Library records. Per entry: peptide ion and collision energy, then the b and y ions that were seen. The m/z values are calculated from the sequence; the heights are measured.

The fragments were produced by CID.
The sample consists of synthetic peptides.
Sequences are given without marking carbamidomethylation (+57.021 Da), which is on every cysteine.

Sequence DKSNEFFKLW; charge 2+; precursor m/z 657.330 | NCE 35
205.097 14 y1
244.129 9 b2
318.181 18 y2
331.161 5 b3
445.204 5 b4
446.276 18 y3
498.743 14 b8++
535.769 14 y8++
555.285 100 b9++
574.247 14 b5
593.345 23 y4
599.816 41 y9++
721.315 14 b6
740.413 18 y5
868.384 23 b7
869.456 18 y6
983.499 9 y7
996.479 41 b8
1070.531 27 y8
1109.563 27 b9

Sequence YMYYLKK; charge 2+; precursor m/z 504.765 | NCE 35
147.113 1 y1
275.208 2 y2
295.111 16 b2
357.713 2 y5++
388.292 3 y3
423.233 3 y6++
458.174 5 b3
551.355 14 y4
621.238 2 b4
714.419 100 y5
734.322 5 b5
845.459 11 y6
862.417 1 b6

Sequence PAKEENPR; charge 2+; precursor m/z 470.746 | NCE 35
169.097 11 b2
175.119 10 y1
258.132 2 y4++
272.172 22 y2
278.142 1 b5++
297.192 13 b3
322.654 3 y5++
335.164 1 b6++
386.215 100 y3
422.220 55 y7++
426.235 25 b4
515.257 37 y4
555.277 14 b5
644.300 90 y5
669.320 10 b6
766.373 2 b7
772.395 40 y6
843.432 9 y7

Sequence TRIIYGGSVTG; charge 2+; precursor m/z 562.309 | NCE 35
177.087 8 y2
258.156 2 b2
276.155 1 y3
420.209 1 y5
424.735 1 b8++
474.269 7 b9++
477.230 9 y6
484.324 27 b4
511.785 6 y10++
524.793 100 b10++
640.294 13 y7
647.388 11 b5
704.409 3 b6
753.378 1 y8
761.430 3 b7
848.462 6 b8
866.462 3 y9
947.531 47 b9

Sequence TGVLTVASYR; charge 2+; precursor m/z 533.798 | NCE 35
159.076 2 b2
175.119 2 y1
258.145 39 b3
338.182 14 y2
371.229 25 b4
405.229 4 y7++
425.214 43 y3
454.764 23 y8++
472.277 22 b5
496.251 88 y4
571.345 25 b6
595.320 57 y5
642.382 15 b7
696.367 100 y6
729.414 4 b8
809.452 80 y7
892.477 1 b9
908.520 5 y8

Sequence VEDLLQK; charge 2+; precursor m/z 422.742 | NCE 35
147.113 7 y1
229.118 34 b2
344.145 3 b3
373.208 4 y6++
501.340 5 y4
570.313 2 b5
616.366 100 y5
698.372 8 b6
745.409 25 y6